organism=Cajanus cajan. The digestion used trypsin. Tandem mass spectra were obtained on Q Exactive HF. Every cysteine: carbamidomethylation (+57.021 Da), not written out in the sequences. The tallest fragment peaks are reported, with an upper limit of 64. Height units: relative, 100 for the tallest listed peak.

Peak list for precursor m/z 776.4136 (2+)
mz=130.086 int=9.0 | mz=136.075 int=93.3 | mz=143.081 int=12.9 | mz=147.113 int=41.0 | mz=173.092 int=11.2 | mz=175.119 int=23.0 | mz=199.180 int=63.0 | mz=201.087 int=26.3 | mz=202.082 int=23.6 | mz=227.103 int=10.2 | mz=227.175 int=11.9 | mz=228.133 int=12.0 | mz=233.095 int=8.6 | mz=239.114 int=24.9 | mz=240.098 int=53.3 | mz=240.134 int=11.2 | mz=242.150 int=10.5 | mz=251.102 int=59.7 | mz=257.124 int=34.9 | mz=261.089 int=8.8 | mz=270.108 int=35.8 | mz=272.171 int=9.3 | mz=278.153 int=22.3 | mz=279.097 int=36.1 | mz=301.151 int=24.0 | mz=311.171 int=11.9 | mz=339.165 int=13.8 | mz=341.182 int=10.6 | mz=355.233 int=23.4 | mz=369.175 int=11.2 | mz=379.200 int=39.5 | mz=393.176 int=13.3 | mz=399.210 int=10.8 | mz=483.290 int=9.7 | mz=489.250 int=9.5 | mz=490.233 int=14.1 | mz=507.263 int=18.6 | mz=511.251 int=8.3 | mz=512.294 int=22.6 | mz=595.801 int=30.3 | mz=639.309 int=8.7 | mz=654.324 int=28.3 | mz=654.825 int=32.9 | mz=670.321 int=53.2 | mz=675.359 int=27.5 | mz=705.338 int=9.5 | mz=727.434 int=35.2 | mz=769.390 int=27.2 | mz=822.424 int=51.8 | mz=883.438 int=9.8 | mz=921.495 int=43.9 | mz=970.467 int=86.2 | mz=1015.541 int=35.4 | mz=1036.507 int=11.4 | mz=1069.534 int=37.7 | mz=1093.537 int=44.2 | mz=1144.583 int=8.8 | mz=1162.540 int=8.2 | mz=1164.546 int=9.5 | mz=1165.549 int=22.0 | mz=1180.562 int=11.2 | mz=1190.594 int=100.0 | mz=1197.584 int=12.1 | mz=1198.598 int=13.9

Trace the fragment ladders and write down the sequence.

The precursor is at m/z 776.4136, its charge is 2+, and its neutral mass is 1550.813 Da.

From the C-terminus, the y series, with water plus one proton (19.018) as its origin:
y1 147.113: +128.095 = K
y2 278.153: +131.040 = M
y3 379.200: +101.047 = T
y4 507.263: +128.063 = Q
y5 670.321: +163.058 = Y
y6 769.390: +99.069 = V
y7 883.438: +114.048 = N
y8 970.467: +87.029 = S
y9 1069.534: +99.067 = V
y10 1197.584: +128.050 = Q
Interval from the last y ion to the full peptide (MH+): 354.24 = an unassigned stretch

b series, N-terminal end first, starting from the mass of a proton (1.007):
b2 227.175: +226.168 = maybe L/I + L/I
b3 355.233: +128.058 = Q
b4 483.290: +128.057 = Q

Combined: (226.168 Da)QQVSNVYQTMK. These steps give only the mass of each gap.

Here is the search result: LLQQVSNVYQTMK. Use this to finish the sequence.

Gap 226.168 -> LL (226.168)
Whole peptide: calculated 1550.813 Da, measured 1550.813.

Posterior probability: 0.99
Labelled peaks: 147.113 y1, 278.153 y2, 379.200 y3, 507.263 y4, 670.321 y5, 769.390 y6, 883.438 y7, 970.467 y8, 1069.534 y9, 1197.584 y10, 227.175 b2, 355.233 b3, 483.290 b4, 130.086 y1-NH3, 489.250 y4-H2O, 490.233 y4-NH3, 1180.562 y10-NH3, 654.324 y11-H2O²⁺, 199.180 a2, 301.151 int(VSN), 393.176 int(YQT), 136.075 imm(Y), 654.825 y11-H2O²⁺+i, 1198.598 y10+i